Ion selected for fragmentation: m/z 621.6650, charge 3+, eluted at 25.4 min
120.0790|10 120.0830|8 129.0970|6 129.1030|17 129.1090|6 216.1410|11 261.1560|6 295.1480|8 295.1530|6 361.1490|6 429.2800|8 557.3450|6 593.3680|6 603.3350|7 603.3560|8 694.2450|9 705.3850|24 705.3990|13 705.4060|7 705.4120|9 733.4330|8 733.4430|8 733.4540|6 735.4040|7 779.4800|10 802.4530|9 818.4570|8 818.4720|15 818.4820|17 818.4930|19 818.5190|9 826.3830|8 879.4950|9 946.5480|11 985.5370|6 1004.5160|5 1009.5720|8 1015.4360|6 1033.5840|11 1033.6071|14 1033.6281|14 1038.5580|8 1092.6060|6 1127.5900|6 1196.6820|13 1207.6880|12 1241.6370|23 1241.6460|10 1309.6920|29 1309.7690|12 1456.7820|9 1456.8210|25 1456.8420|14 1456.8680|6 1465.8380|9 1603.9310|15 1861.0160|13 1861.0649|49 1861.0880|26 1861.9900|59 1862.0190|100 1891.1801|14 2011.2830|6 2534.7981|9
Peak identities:
y6 705.39
y7 818.47
y8 946.55
y9 1033.61
y10 1196.68
y11 1309.77
y12 1456.82
y13 1603.93
y13^2+ 802.45
b11-H2O 1241.64
immonium F 120.08
Candidate: DGSFFLYSKLTVDKSR, probability 99%
Mods: none | Elemental formula: C85H131N21O26 | Error: +8.4 ppm | Bonds covered: 8 of 15 | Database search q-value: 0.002 | Order not shown by the fragments: D1-S3, T11-R16

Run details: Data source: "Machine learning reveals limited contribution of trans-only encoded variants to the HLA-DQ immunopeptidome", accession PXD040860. Organism of origin: Homo sapiens. Recorded for this sample: run type: fraction series; strain: IHW09063; material: HLA-homozygous B lymphoblastoid cells; medium: RPMI with 15% fetal bovine serum and sodium pyruvate; extract: HLA-DQ-bound peptides (SPVL3 antibody affinity eluate); fraction: RP-HPLC fraction 22. The workflow contained no protease digestion step. Acquisition was done on TripleTOF 5600.